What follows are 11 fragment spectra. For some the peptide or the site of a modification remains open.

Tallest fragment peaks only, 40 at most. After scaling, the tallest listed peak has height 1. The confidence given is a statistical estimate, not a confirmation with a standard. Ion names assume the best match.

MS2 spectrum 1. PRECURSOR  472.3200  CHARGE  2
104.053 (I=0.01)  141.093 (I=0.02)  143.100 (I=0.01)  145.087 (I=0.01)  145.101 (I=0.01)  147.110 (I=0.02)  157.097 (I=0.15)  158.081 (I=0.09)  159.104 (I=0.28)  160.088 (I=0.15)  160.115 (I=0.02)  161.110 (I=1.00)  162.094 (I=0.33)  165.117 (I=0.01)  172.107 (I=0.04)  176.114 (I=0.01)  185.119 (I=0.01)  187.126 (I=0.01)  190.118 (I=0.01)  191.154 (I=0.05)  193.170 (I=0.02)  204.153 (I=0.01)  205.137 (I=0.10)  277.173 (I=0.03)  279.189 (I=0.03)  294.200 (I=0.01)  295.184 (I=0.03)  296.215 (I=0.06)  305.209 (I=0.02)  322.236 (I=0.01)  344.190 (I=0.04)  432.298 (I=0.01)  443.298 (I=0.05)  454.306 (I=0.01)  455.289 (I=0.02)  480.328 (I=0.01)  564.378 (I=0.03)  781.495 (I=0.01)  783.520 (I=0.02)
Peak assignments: -
Putative peptide: no peptide assigned

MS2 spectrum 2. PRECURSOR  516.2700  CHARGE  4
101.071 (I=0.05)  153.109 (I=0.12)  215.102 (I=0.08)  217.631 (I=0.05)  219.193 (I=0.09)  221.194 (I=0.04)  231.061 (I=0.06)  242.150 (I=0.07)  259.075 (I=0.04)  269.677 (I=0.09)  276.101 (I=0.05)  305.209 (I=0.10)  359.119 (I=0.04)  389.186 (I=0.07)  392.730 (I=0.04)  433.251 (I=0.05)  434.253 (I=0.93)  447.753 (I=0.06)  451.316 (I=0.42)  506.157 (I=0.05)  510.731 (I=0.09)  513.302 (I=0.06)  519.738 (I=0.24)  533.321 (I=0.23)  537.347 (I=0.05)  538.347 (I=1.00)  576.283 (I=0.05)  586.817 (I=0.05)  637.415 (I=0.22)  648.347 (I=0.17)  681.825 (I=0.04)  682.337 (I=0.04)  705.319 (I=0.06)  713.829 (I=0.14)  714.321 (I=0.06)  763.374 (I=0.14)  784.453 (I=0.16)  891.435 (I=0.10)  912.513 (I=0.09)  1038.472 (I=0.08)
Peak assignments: -
Putative peptide: not identified

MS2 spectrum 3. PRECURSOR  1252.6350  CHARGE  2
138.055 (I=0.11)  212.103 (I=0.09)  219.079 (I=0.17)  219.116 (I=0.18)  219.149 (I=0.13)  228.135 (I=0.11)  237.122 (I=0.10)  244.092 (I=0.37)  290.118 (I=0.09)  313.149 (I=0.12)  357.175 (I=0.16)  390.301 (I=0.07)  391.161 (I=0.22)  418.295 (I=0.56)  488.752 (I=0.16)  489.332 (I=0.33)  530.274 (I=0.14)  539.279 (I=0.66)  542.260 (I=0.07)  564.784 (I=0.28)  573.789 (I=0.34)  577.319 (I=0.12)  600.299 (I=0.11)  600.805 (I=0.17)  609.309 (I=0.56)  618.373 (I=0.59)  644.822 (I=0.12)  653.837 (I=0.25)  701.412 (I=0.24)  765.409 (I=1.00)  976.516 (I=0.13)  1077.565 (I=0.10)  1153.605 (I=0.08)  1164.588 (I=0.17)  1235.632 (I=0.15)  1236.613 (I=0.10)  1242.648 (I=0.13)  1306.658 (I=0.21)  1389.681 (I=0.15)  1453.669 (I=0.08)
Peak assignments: 237.122 [y2]; 418.295 [b1]; 489.332 [b2]; 618.373 [b3]; 765.409 [b4]; 976.516 [b6]; 1077.565 [b7]; 1164.588 [b8]; 1235.632 [b9]; 1306.658 [b10]; 701.412 [b4-CH4SO]; 390.301 [a1]; 290.118 [int. AAM[Oxidation]]; 313.149 [int. PNT]; 357.175 [int. LNE]; 391.161 [int. NEF]
Putative peptide: [iTRAQ8plex]-LAEM[Oxidation]PNTSAAM[Oxidation]VLLNEFVFA, confident
Precursor mass error: -3.6 ppm | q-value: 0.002

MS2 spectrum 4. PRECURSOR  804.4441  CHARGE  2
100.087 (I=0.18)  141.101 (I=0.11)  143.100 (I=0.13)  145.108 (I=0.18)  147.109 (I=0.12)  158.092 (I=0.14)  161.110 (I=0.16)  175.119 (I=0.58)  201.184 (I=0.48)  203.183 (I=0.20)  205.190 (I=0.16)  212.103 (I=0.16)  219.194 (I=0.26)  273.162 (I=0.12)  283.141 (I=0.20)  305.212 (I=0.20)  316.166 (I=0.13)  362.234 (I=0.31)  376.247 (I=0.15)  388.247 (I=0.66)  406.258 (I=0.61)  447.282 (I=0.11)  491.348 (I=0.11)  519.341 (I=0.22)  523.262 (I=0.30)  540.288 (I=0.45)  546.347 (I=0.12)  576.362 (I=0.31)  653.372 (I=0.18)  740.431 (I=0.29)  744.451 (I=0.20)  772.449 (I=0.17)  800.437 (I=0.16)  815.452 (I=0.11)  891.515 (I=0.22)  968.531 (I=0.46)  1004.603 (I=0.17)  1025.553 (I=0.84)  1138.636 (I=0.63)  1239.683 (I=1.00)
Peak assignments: 175.119 [y1]; 406.258 [b1]; 519.341 [b2]; 576.362 [b3]; 744.451 [b5]; 891.515 [b6]; 1004.603 [b7]; 158.092 [y1-NH3]; 540.288 [y5-CH4SO]; 653.372 [y6-CH4SO]; 800.437 [y7-CH4SO]; 968.531 [y9-CH4SO]; 1025.553 [y10-CH4SO]; 1138.636 [y11-CH4SO]; 491.348 [a2]; 772.449 [prec-CH4SO++]; 316.166 [int. PAF]; 305.212 [whole tag]
Putative peptide: [iTRAQ8plex]-TLGPAFLPNAM[Oxidation]R, fairly confident
Precursor mass error: -4.4 ppm | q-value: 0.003

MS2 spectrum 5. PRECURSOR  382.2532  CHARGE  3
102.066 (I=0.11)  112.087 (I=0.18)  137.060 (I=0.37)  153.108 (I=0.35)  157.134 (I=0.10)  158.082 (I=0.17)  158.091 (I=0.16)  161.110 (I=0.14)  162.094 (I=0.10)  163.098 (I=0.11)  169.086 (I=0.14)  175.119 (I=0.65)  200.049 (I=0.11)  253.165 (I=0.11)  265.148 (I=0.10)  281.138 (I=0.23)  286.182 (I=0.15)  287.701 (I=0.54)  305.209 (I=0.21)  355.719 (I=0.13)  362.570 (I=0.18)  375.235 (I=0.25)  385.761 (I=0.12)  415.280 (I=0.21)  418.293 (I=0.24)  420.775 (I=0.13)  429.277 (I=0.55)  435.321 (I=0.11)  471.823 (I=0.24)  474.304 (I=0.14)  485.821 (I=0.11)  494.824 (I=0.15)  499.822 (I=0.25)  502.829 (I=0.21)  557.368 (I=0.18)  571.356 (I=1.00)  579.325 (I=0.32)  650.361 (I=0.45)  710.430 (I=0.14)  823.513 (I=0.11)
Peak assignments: 175.119 [y1]; 474.304 [y4]; 571.356 [y5]; 286.182 [y5++]; 418.293 [b1]; 287.701 [b2++]; 429.277 [b5++]; 485.821 [b6++]; 158.091 [y1-NH3]; 710.430 [y6-NH3]; 355.719 [y6-NH3++]; 557.368 [b2-NH3]; 112.087 [R-NH3 immonium]
Putative peptide: [iTRAQ8plex]-IRPSVLR, leaning

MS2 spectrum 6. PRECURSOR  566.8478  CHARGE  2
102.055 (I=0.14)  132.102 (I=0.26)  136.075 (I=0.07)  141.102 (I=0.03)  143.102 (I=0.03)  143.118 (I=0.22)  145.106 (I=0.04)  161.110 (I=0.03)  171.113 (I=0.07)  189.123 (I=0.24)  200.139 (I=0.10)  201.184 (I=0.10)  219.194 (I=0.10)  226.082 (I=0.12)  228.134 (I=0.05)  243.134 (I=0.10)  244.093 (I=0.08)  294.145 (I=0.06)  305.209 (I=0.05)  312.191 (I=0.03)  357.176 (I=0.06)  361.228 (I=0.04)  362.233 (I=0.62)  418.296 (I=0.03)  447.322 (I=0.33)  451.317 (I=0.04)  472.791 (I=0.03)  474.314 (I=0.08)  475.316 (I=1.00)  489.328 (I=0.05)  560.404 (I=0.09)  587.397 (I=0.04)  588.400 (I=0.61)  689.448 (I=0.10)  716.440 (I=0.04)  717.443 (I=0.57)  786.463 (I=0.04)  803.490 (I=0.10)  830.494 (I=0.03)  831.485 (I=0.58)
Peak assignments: 132.102 [y1]; 189.123 [y2]; 362.233 [b1]; 475.316 [b2]; 588.400 [b3]; 717.443 [b4]; 831.485 [b5]; 171.113 [y2-H2O]; 447.322 [a2]; 560.404 [a3]; 689.448 [a4]; 803.490 [a5]; 200.139 [int. NL-CO]; 226.082 [int. EN-H2O]; 228.134 [int. NL]; 243.134 [int. LE]; 244.093 [int. EN]; 357.176 [int. LEN]; 102.055 [E immonium]; 305.209 [whole tag]
Putative peptide: [iTRAQ8plex]-GILENLGL, fairly confident
Precursor mass error: +0.4 ppm | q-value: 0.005

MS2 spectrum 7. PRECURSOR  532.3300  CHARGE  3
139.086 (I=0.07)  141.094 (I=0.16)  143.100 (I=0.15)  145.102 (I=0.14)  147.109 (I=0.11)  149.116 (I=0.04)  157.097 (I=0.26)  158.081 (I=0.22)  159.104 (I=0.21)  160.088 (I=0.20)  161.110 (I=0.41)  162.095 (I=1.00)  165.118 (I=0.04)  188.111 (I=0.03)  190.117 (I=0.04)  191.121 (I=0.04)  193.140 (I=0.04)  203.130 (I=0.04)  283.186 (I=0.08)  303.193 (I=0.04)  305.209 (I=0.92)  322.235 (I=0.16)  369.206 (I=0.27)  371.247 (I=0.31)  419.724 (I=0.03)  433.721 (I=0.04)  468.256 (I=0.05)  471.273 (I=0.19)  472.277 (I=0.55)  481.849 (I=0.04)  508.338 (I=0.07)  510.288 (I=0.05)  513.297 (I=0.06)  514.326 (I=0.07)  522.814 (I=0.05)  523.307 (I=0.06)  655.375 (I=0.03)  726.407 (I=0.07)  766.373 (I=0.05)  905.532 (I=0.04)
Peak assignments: -
Putative peptide: none found

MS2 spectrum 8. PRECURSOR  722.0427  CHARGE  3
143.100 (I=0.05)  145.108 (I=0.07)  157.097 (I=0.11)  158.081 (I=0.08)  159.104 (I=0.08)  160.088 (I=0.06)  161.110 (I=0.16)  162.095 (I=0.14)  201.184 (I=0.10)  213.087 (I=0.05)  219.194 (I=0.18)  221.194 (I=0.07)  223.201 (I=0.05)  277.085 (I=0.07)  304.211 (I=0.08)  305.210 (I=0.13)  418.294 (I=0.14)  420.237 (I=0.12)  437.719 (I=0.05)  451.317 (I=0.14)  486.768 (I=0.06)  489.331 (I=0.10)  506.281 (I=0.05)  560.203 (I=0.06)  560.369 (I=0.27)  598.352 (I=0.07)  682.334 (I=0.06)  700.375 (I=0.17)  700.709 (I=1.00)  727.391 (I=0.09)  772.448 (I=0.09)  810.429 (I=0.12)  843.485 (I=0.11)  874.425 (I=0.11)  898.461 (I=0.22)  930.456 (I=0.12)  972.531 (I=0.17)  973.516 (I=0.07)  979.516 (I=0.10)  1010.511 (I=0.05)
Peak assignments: 451.317 [y1]; 304.211 [y2++]; 420.237 [b1]; 682.334 [b3]; 1010.511 [y6-NH3]; 700.709 [prec-CH4SO+++]; 305.210 [whole tag]
Putative peptide: [iTRAQ8plex]-DFDEVQVAM[Oxidation]SDRK[iTRAQ8plex], tentative

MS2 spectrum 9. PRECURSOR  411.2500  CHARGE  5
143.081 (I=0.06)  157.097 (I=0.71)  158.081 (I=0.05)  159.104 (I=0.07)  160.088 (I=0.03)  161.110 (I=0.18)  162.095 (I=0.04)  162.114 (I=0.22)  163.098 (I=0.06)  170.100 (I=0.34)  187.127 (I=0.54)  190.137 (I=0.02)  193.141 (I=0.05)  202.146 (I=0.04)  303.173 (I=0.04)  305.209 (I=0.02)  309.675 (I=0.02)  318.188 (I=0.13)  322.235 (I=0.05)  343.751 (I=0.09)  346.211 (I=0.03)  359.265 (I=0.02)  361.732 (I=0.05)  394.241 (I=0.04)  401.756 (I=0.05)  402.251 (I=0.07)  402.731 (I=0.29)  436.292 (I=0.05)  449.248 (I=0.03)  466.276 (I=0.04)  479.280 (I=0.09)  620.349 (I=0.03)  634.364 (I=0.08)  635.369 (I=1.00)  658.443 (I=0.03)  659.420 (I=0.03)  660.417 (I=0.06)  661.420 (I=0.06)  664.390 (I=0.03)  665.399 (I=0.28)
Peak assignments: -
Putative peptide: unassigned

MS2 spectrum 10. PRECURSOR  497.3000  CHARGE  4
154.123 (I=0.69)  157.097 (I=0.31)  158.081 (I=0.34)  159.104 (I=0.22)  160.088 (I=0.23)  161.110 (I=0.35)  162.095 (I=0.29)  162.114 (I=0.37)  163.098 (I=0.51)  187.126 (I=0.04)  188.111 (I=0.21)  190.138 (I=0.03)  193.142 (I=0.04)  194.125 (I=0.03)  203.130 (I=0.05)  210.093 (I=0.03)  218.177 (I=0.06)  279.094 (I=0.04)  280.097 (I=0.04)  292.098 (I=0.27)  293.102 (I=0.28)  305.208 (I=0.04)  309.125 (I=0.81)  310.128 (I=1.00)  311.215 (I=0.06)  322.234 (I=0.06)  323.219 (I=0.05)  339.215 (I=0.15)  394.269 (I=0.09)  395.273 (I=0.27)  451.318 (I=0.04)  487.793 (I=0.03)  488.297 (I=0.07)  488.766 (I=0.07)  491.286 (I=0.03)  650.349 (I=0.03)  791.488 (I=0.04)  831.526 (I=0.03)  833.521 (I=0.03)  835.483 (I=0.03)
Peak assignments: -
Putative peptide: none found

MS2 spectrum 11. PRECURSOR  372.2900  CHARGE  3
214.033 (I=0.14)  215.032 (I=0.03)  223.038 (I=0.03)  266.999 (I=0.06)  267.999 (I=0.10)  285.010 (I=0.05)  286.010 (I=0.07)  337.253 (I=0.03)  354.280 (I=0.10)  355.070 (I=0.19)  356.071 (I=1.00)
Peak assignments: -
Putative peptide: no reliable match

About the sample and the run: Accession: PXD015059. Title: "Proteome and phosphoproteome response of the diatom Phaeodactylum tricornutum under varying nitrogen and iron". The analysed material came from Phaeodactylum tricornutum. Proteins were digested with trypsin. Instrument = LTQ Orbitrap Velos.